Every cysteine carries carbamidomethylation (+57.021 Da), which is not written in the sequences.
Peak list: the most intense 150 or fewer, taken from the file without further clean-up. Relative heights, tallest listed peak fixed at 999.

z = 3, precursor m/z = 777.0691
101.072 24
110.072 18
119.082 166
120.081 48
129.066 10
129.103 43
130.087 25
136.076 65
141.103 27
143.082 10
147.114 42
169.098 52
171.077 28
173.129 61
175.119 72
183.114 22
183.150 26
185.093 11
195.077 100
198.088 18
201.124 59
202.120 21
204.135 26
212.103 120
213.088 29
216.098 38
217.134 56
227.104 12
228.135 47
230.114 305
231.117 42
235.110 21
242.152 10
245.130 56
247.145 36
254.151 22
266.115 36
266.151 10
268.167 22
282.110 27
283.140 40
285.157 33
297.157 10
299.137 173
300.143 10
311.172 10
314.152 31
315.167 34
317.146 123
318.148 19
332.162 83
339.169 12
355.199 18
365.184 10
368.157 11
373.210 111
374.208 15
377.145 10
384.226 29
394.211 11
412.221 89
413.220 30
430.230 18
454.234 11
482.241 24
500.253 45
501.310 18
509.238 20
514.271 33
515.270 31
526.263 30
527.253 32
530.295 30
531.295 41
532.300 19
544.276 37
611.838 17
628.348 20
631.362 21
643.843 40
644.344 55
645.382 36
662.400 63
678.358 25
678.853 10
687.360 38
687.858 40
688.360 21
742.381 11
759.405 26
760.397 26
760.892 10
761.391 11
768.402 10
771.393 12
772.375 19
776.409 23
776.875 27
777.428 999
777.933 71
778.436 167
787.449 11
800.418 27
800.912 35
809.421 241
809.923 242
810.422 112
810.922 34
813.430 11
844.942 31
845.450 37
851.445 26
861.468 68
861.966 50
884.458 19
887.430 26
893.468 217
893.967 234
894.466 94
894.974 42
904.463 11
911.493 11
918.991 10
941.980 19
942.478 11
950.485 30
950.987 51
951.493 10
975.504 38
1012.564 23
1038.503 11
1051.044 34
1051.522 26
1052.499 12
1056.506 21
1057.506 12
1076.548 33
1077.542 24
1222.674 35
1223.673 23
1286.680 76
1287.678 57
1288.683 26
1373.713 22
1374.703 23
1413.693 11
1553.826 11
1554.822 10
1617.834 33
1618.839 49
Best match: TQSLNPAPFSPLTAQQM[Oxidation]KPEK
Estimated probability: 99%
PTMs: oxidation on M17 | Calculated mass: 2328.1784 Da | Precursor mass error: +3.0 ppm | Bond coverage: 15 of 20 | From protein: Afadin (AFDN, P55196) | Position in protein: 1446-1466 | Observed mass: 2328.185 Da
Annotation:
101.072,Q immonium
120.081,F immonium
129.103,y1-H2O
130.087,y1-NH3
141.103,internal PA-CO
147.114,y1
169.098,internal PA
173.129,internal SL-CO
183.114,internal SL-H2O
185.093,internal SP
198.088,internal QS-H2O
201.124,internal SL
202.120,a2
212.103,b2-H2O
213.088,b2-NH3
216.098,internal QS
217.134,internal PF-CO
227.104,internal PE
228.135,internal LN
230.114,b2
231.117,b2 isotope
235.110,internal FS
242.152,y4-H2O^2
245.130,internal PF
266.151,internal PAP
283.140,internal NPA
297.157,internal SLN-H2O
299.137,b3-H2O
300.143,b3-H2O isotope
314.152,internal PFS-H2O
315.167,internal SLN
317.146,b3
318.148,b3 isotope
332.162,internal PFS
355.199,y3-H2O
373.210,y3
412.221,b4-H2O
413.220,internal PAPF
430.230,b4
500.253,internal PAPFS
501.310,y4
526.263,b5-H2O
527.253,b5-NH3
544.276,b5
643.843,y11^2
644.344,y11^2 isotope
678.358,y12-H2O^2
678.853,y12-H2O^2 isotope
687.360,y12^2
687.858,y12^2 isotope
688.360,y12^2 2nd isotope
771.393,precursor-NH3^3
800.418,y14-H2O^2
800.912,y14-NH3^2
809.421,b8
810.422,b8 isotope
844.942,y15^2
845.450,y15^2 isotope
861.468,y16-CH4SO^2
861.966,y16-CH4SO^2 isotope
884.458,y16-H2O^2
887.430,y7-NH3
893.468,y16^2
893.967,y16^2 isotope
894.466,y16^2 2nd isotope
894.974,y16^2 3rd isotope
904.463,y7
911.493,y8-CH4SO
941.980,y17-NH3^2
942.478,y17-NH3^2 isotope
950.485,y17^2
950.987,y17^2 isotope
951.493,y17^2 2nd isotope
975.504,y8
1076.548,y9
1077.542,y9 isotope
1286.680,y11
1287.678,y11 isotope
1288.683,y11 2nd isotope
1373.713,y12
1617.834,y14
1618.839,y14 isotope

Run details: Sample: Homo sapiens. The sample: method: Q Exactive, LC-MS/MS. The proteins had been digested by trypsin. Fragmentation was done with HCD.